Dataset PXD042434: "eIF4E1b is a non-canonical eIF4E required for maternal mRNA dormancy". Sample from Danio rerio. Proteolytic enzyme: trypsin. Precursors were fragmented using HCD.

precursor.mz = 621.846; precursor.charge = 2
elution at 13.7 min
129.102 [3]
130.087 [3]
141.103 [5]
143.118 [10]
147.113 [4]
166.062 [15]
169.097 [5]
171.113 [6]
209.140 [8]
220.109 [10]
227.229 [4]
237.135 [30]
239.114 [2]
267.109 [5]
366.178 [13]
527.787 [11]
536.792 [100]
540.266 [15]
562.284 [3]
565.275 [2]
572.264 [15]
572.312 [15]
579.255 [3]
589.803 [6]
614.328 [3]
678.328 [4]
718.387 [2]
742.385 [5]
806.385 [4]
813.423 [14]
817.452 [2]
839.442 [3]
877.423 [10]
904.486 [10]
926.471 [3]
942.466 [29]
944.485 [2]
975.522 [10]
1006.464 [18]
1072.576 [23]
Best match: VAPASVRPSGSSK
Certainty: 99%
PTMs: none | Molecular formula: C52H91N17O18 | Calculated monoisotopic mass: 1241.6728 Da | Share of listed intensity explained: 49% | Cleavages seen: 8 of 12 | Protein: Coatomer subunit delta (arcn1b, Q7ZU89) | Location: 211-223 | Precursor neutral mass: 1241.677 Da | Order not shown by the fragments: P8-S12
Fragment matches: 147.113 (y1), 562.284 (y6), 718.387 (y7), 817.452 (y8), 904.486 (y9), 975.522 (y10), 1072.576 (y11), 536.792 (y11(2+)), 572.312 (y12(2+)), 171.113 (b2), 129.102 (y1-H2O), 130.087 (y1-NH3), 527.787 (y11-H2O(2+)), 143.118 (a2), 141.103 (int(AP-CO)), 169.097 (int(AP))
Likely co-fragmented peptide: VHEAQVQEM[Oxidation]R, 2+, precursor 621.80. Ions: 237.135 (b2), 366.178 (b3), 565.275 (b5), 579.255 (y4), 678.328 (y5), 806.385 (y6), 877.423 (y7), 1006.464 (y8)